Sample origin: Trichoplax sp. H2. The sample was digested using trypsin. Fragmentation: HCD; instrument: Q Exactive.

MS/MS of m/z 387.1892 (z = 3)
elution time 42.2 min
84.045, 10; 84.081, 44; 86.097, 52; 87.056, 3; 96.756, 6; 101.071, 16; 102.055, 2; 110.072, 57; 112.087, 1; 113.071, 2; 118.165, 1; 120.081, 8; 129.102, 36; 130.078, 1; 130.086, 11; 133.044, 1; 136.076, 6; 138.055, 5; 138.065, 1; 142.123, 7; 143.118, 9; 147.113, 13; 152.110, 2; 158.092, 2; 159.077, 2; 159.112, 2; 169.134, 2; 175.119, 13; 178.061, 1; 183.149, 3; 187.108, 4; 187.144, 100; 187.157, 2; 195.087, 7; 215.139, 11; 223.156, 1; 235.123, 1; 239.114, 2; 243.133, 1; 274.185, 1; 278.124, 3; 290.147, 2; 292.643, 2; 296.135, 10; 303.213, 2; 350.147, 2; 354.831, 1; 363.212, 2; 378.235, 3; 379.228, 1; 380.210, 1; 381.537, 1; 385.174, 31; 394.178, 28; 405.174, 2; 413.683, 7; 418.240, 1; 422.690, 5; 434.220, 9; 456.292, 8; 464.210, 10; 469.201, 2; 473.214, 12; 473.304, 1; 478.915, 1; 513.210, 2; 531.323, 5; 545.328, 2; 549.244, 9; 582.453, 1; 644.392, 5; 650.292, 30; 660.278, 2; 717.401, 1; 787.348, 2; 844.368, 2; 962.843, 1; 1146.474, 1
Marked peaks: 86.097 is imm L/I; 110.072 is imm H; 112.087 is imm R-NH3; 133.044 is imm C(cam); 158.092 is y1-NH3; 159.077 is int TG; 175.119 is y1; 187.144 is a2; 195.087 is int GH; 215.139 is b2; 239.114 is int HT; 274.185 is y2; 278.124 is int TGH-H2O; 296.135 is int TGH; 385.174 is y6-H2O(2+); 394.178 is y6(2+); 413.683 is y7-H2O(2+); 422.690 is y7(2+); 434.220 is y3; 464.210 is y8-H2O(2+); 473.214 is y8(2+); 549.244 is y4; 650.292 is y5; 787.348 is y6; 844.368 is y7
Potential peptides:
1. TLTGHTDC(+57.02)VR (0.99)
Elemental formula: C46H78N16O17S
Mass error: +0.5 ppm
Explained intensity: 61%
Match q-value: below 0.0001
From protein: Phospholipase A-2-activating protein (TRIADDRAFT_21530, B3RNS1)
Neutral mass: 1158.546 Da